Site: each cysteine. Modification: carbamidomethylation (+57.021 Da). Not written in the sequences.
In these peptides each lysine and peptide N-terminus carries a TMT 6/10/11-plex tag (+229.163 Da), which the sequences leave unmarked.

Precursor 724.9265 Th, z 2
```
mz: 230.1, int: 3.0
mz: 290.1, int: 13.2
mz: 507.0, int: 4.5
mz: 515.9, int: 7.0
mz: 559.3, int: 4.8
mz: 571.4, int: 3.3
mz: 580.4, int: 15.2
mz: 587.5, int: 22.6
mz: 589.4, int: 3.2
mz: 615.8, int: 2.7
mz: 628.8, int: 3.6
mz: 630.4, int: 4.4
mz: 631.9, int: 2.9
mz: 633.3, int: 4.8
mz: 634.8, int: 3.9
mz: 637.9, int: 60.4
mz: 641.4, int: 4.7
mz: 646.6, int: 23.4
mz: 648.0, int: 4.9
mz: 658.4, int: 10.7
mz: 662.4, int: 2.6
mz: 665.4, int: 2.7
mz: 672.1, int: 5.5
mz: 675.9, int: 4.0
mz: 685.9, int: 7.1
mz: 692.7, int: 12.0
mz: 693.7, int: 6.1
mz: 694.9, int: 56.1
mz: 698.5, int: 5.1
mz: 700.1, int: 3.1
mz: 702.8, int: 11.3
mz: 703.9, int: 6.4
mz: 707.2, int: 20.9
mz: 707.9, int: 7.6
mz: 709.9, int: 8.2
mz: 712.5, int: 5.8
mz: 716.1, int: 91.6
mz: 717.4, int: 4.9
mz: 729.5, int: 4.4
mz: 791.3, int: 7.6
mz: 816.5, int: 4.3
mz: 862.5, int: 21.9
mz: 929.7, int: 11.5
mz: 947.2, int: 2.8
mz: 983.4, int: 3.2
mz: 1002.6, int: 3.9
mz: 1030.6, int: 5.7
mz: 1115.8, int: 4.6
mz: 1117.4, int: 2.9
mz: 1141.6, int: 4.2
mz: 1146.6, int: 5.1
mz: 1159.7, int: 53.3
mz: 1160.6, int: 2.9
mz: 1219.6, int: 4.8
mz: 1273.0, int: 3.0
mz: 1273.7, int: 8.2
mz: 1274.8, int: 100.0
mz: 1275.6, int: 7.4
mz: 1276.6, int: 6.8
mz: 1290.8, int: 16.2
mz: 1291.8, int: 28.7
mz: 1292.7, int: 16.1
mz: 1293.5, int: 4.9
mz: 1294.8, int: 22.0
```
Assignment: KAASLTEDR (confidence 99%)
Modifications: only the fixed ones; Formula: C56[13C]8H111N15[15N]2O20; Mass error: -1.1 ppm; Matched intensity: 56%; Backbone bonds with an ion: 8 of 8; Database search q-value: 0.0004; From protein: Eukaryotic translation initiation factor 4 gamma 1 (EIF4G1, Q04637); Location: 1206-1214; Organism: Homo sapiens; Measured neutral mass: 1447.838 Da; Order taken from the database: none
Fragment annotation: 290.1 y2, 559.3 a1, 580.4 b7²⁺, 587.5 b1, 630.4 a2, 633.3 y5, 637.9 b8²⁺, 641.4 b2-NH3, 658.4 b2, 712.5 b3-NH3, 716.1 precursor-H2O²⁺, 729.5 b3, 791.3 y7, 816.5 b4, 862.5 y8, 929.7 b5, 1030.6 b6, 1141.6 b7-H2O, 1159.7 b7, 1160.6 b7 M+1, 1274.8 b8, 1275.6 b8 M+1

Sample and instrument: Source species: Homo sapiens. Experimental condition: fraction: 5. Peptides were generated by digestion with trypsin. MS/MS on Orbitrap Fusion Lumos, fragmentation by CID. MS2 resolution: low (0.5 m/z tolerance).